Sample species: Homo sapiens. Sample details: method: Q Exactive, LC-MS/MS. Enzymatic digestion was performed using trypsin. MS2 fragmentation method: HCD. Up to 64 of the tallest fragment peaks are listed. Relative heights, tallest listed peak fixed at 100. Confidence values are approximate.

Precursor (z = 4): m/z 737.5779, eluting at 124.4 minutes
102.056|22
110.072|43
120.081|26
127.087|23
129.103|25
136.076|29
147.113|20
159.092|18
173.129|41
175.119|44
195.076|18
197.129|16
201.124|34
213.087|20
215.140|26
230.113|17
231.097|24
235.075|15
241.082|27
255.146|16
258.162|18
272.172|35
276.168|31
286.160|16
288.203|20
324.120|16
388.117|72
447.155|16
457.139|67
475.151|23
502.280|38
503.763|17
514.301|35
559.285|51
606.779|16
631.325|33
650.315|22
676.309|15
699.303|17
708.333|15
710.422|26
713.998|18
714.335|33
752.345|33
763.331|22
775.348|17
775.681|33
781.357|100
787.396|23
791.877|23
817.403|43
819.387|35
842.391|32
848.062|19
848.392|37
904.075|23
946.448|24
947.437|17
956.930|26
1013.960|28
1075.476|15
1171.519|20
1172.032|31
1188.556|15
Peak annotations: 175.119: y1 +R, 272.172: y2 +P, 502.280: y4 +MV, 631.325: y5 +E, 817.403: y6 +W, 946.448: y7 +E, 606.779: y9++ +HE, 791.877: y12++ +RVD, 956.930: y15++ +SQD, 1013.960: y16++ +N, 676.309: y16+++, 713.998: y17+++ +L, 752.345: y18+++ +D, 1171.519: y19++ +S, 781.357: y19+++, 848.062: y21+++ +SL, 255.146: y2-NH3, 241.082: b2-H2O, 388.117: b3-H2O, 475.151: b4-H2O, 102.056: a1, 231.097: a2, 173.129: int. SL-CO, 197.129: int. VP, 201.124: int. SL, 235.075: int. M[Oxidation]S, 110.072: H immonium, 159.092: W immonium, 714.335: y17+++ 13C, 848.392: y21+++ 13C
Peptide: EEM[Oxidation]SLSDLNSQDRVDHEEWEMVPR
Posterior probability: 0.99
Modified residues: oxidation on M3; Chemical formula: C121H187N35O47S2; Calculated monoisotopic mass: 2946.2760 Da; Error: +2.2 ppm; Cleavages seen: 14 of 23; Protein: Starch-binding domain-containing protein 1 (STBD1, O95210); Taxon: Homo sapiens; Precursor neutral mass: 2946.282 Da